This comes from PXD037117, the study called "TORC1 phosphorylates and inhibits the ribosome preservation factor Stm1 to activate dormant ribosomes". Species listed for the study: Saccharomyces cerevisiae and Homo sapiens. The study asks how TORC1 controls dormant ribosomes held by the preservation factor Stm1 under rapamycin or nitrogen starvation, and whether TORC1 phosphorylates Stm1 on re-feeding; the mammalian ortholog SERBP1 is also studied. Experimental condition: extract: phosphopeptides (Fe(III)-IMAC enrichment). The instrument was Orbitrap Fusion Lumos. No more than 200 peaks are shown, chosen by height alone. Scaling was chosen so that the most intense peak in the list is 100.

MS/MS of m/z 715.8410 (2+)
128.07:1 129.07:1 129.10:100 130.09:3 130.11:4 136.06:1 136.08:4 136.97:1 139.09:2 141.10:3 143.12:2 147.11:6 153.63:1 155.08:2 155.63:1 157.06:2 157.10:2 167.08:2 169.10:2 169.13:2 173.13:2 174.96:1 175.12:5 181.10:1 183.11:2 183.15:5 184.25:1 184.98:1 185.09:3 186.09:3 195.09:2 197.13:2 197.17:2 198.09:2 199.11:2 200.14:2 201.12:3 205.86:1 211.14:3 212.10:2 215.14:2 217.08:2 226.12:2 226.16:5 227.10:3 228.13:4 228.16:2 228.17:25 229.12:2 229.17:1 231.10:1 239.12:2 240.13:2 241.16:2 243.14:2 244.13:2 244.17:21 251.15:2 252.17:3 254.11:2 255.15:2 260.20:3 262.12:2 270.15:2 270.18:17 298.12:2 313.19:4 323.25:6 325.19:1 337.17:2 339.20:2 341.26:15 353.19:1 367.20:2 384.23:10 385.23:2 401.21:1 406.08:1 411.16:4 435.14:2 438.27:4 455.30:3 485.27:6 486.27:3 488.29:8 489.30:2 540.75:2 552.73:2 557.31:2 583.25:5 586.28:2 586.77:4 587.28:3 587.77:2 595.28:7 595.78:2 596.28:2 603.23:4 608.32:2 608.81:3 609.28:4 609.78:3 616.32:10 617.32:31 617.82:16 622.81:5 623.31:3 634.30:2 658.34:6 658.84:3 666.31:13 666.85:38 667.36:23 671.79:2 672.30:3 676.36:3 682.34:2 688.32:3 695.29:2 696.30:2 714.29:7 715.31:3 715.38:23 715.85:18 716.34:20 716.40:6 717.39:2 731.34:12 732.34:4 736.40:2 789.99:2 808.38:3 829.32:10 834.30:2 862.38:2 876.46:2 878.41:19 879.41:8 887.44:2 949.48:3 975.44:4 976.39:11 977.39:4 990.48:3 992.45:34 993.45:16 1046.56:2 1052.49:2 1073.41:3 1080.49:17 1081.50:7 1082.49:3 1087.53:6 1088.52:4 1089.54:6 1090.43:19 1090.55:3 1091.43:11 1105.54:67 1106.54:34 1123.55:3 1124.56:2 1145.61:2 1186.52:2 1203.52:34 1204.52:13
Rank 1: VKLNFDMTAS(+79.97)PK (prob. 0.99)
Modified residues: phosphorylation on S10; Neutral mass: 1429.667 Da; Order not fixed by the main ion series: D6-M7
Fragment annotation:
y1+: 147.11
y2+: 244.17
y3+: 411.16
y5+: 583.25
y7+: 829.32
y8+: 976.39
y9+: 1090.43
y10+: 1203.52
y11++: 666.31
b2+: 228.17
b3+: 341.26
b4+: 455.30
b8+: 949.48
y1-H2O+: 129.10
y1-NH3+: 130.09
y2-H2O+: 226.16
y3-H3PO4+: 313.19
y4-H3PO4+: 384.23
y5-H3PO4+: 485.27
y6-H3PO4+: 616.32
y7-H3PO4+: 731.34
y8-H3PO4+: 878.41
y9-H3PO4+: 992.45
y9-NH3+: 1073.41
y10-H3PO4+: 1105.54
y11-H3PO4++: 617.32
b2-NH3+: 211.14
b3-H2O+: 323.25
b4-NH3+: 438.27
b10-H3PO4+: 1089.54
precursor-H3PO4++: 666.85
precursor++: 715.85
internal LN-CO: 200.14
internal LN: 228.13
internal NF: 262.12
y1-H2O+ M+1: 130.11
b2+ M+1: 229.17
y4-H3PO4+ M+1: 385.23
y5-H3PO4+ M+1: 486.27
y11-H3PO4++ M+1: 617.82
precursor-H3PO4++ M+1: 667.36
precursor++ M+1: 716.34
y7-H3PO4+ M+1: 732.34
y8-H3PO4+ M+1: 879.41
y8+ M+1: 977.39
y9-H3PO4+ M+1: 993.45
b10-H3PO4+ M+1: 1090.55
y9+ M+1: 1091.43
y10-H3PO4+ M+1: 1106.54
y10+ M+1: 1204.52